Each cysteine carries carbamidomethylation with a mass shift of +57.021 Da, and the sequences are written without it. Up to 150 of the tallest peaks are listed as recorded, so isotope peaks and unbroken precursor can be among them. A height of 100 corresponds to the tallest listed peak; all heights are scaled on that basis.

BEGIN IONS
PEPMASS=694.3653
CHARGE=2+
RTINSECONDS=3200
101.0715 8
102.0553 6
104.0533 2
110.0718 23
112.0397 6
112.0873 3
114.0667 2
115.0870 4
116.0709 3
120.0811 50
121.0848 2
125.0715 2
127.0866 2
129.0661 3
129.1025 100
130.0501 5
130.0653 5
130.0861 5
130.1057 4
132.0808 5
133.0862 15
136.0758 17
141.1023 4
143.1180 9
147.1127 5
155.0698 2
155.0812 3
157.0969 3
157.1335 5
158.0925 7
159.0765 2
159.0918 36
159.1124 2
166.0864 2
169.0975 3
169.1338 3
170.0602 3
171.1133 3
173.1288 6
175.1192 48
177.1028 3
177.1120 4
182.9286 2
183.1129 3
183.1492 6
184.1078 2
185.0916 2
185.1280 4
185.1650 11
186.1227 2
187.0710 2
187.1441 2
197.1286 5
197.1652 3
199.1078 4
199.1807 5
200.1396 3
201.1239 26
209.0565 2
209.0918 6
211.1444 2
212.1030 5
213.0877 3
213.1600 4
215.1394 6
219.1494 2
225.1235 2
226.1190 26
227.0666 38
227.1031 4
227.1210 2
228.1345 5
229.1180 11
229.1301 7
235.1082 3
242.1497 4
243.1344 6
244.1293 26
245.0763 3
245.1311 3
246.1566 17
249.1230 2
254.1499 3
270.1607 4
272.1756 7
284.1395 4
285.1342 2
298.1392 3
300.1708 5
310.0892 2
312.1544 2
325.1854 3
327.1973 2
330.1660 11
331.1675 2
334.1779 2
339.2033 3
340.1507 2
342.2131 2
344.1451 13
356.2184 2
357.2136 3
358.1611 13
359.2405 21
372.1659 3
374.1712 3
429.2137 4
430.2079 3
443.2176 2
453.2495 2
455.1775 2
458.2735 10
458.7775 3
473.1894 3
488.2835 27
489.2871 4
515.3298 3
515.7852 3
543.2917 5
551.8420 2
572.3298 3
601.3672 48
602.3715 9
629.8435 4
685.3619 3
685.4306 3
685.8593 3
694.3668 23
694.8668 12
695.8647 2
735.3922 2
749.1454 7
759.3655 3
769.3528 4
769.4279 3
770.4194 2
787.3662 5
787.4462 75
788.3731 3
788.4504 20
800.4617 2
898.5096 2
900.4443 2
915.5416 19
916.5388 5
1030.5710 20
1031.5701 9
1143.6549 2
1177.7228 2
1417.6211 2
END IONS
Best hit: (ac)-SDLDKWIEIAR, 0.99
Modifications: acetylation on the N-terminus; Precursor mass error: +1.2 ppm; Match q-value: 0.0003
Peak assignments: a1+ (102.06), R-NH3 immonium (112.09), b1+ (130.05), int. IA-CO (157.13), y1-NH3+ (158.09), W immonium (159.09), y1+ (175.12), int. IA (185.13), int. DL-CO (201.12), int. IE-CO (215.14), int. IE-H2O (225.12), b2-H2O+ (227.07), int. DL (229.12), y2-NH3+ (229.13), int. IE (243.13), int. DK (244.13), b2+ (245.08), int. DK iso1 (245.13), y2+ (246.16), int. WI-CO (272.18), int. WI (300.17), a3+ (330.17), a3+ iso1 (331.17), b3-H2O+ (340.15), y3-NH3+ (342.21), int. DLD (344.15), int. IEI (356.22), int. LDK (357.21), b3+ (358.16), y3+ (359.24), int. WIE (429.21), int. DKW (430.21), b4-H2O+ (455.18), y7++ (458.27), y7++ iso1 (458.78), b4+ (473.19), y4+ (488.28), y4+ iso1 (489.29), y8++ (515.79), int. LDKW (543.29), y9++ (572.33), y5+ (601.37), y5+ iso1 (602.37), y10++ (629.84), p-H2O++ (685.36), p-H2O++ iso1 (685.86), p++ (694.37), p++ iso1 (694.87), a6+ (759.37), b6-H2O+ (769.35), y6-NH3+ (770.42), b6+ (787.37), y6+ (787.45), b6+ iso1 (788.37), y6+ iso1 (788.45), y7-NH3+ (898.51), b7+ (900.44), y7+ (915.54), y7+ iso1 (916.54), y8+ (1030.57), y8+ iso1 (1031.57), y9+ (1143.65)

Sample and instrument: In terms of species, the sample is from Macrostomum lignano. The protease used was trypsin. Mass spectrometer: Q Exactive. Fragmentation method: HCD.